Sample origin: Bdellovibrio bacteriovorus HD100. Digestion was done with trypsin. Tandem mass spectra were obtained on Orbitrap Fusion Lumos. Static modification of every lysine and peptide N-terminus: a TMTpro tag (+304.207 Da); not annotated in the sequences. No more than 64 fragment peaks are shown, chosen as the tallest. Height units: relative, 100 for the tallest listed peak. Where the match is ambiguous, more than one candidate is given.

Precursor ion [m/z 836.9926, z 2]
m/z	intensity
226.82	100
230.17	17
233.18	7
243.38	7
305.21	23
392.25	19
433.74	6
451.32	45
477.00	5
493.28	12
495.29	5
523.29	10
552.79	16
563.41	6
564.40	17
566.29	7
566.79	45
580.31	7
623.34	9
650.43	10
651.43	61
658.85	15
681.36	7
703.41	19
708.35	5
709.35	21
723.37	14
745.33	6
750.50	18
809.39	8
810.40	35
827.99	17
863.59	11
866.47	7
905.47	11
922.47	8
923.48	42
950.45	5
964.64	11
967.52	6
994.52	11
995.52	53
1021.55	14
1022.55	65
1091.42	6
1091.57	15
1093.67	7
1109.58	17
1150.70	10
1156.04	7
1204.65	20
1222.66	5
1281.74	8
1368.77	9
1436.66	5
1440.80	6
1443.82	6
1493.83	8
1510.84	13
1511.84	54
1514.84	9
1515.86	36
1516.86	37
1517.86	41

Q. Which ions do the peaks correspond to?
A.
mz,ion
451.32,y1
564.40,y2
651.43,y3
750.50,y4
863.59,y5
964.64,y6
1093.67,y7
1150.70,y8
1281.74,y9
392.25,b1
523.29,b2
580.31,b3
709.35,b4
810.40,b5
923.48,b6
1022.55,b7
1109.58,b8
1222.66,b9
905.47,b6-H2O
1091.57,b8-H2O
1204.65,b9-H2O
495.29,a2
681.36,a4
827.99,precursor-H2O(2+)
305.21,whole tag

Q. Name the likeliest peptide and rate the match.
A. SMGETLVSLK - 99%

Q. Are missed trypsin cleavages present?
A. Count: 0.